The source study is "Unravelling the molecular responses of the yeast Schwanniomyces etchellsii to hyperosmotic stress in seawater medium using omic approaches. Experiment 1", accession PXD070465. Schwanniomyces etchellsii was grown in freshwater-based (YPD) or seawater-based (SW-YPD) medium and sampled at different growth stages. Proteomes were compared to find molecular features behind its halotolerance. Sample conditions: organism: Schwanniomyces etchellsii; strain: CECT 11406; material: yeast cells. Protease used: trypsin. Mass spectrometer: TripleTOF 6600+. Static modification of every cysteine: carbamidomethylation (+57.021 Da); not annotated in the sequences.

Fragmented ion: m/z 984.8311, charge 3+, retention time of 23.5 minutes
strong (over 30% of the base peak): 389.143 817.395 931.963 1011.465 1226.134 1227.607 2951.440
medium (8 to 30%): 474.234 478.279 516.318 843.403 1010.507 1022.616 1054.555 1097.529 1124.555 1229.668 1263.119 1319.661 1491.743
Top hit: ICDIPQEKLNVYGGAVALGHPLGCSGAR 60%
Peaks accounted for: 389.143 b_3; 817.395 y_8; 1011.465 y_10; 1124.555 y_11; 1226.134 y_24^2